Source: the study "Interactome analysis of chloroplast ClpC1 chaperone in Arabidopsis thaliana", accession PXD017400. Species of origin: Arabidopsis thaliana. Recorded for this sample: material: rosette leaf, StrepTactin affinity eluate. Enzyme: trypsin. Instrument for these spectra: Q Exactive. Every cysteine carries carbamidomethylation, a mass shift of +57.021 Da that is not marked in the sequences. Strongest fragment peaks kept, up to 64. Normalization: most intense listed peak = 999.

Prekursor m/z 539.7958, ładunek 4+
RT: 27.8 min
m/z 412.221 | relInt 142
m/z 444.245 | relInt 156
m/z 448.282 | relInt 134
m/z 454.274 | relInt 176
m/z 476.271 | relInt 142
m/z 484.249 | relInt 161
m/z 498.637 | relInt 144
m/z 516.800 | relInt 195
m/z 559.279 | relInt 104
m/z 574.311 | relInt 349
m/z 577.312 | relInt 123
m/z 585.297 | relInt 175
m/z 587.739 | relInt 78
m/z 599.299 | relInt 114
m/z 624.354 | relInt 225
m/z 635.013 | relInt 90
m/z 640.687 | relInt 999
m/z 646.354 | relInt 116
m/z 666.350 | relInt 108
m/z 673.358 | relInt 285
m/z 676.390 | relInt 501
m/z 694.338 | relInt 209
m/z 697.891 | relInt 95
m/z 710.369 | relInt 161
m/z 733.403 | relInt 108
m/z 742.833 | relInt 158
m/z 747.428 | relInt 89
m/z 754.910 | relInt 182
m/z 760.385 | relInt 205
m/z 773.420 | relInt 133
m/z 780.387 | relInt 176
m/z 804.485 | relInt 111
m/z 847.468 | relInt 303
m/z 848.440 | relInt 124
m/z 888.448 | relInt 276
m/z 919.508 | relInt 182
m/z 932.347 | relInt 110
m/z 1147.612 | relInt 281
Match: VHPEGKYVVDIDKSIDITK
P(correct): 0.99
Monoisotopic mass: 2155.1525 Da
Precursor mass error: +0.7 ppm
Share of listed intensity explained: 48%
Backbone bonds with an ion: 9 of 18
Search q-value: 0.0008
Measured neutral mass: 2155.154 Da
Identified fragments:
  412.221 internal-PEGK
  444.245 internal-IDKS
  476.271 y4+
  516.800 y9++
  574.311 y10++
  640.687 y17+++
  676.390 y6+
  754.910 y13++
  804.485 y7+
  847.468 y15++
  919.508 y8+
  1147.612 y10+